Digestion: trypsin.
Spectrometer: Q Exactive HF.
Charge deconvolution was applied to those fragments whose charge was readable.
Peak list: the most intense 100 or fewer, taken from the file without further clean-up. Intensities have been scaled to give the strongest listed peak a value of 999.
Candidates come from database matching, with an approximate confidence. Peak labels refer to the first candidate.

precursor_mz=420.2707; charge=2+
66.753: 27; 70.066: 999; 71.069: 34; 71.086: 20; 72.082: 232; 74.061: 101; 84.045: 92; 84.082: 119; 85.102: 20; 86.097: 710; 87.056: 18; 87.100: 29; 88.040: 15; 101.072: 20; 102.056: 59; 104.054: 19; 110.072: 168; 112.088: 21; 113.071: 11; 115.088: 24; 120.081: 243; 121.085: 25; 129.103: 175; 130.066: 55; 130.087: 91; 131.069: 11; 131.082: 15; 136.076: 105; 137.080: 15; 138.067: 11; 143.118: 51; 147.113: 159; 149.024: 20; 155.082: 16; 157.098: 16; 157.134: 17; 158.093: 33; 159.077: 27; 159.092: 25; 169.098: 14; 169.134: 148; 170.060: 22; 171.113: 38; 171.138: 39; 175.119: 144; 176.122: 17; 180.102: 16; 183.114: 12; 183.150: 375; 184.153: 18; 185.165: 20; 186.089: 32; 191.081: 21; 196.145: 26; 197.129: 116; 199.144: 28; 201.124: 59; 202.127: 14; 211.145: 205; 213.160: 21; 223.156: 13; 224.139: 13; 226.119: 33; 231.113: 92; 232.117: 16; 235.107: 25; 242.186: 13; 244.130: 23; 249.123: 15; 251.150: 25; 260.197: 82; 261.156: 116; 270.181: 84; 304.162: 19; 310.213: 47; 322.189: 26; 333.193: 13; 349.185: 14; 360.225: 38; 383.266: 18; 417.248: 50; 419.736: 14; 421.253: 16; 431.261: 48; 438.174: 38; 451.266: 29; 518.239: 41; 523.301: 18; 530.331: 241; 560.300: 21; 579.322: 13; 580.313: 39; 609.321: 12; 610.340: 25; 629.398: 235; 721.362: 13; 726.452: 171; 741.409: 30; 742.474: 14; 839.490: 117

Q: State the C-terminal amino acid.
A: That is arginine (R).

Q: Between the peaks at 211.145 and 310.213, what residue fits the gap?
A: For a gap of 99.068, the match is valine (V), with residue mass 99.068.

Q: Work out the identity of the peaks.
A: 175.119 y_1, 304.162 y_2, 417.248 y_3, 530.331 y_4, 629.398 y_5, 726.452 y_6, 211.145 b_2, 310.213 b_3, 158.093 y_1-NH3, 183.150 a_2, 169.134 internal PV-CO, 185.165 internal VL-CO, 197.129 internal PV, 213.160 internal VL, 70.066 imm. P, 72.082 imm. V, 84.045 imm. E-H2O, 86.097 imm. L/I, 102.056 imm. E, 112.088 imm. R-NH3, 71.069 imm. P iso1, 87.100 imm. L/I iso1, 176.122 y_1 iso1, 184.153 a_2 iso1

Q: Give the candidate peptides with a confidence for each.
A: LPVLLER [0.99]

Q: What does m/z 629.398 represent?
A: For m/z 629.398, the assignment is y_5: the last 5 residues (VLLER), charge 1+.

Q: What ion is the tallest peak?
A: Peak m/z 70.066 -> imm. P: the immonium ion of proline.

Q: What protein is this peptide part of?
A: tRNA-2-methylthio-N(6)-dimethylallyladenosine synthase (miaB, A0ABY3YY45), residues 112 to 118.

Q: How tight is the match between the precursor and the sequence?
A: m/z (calc) = 420.2711; error = -0.9 ppm.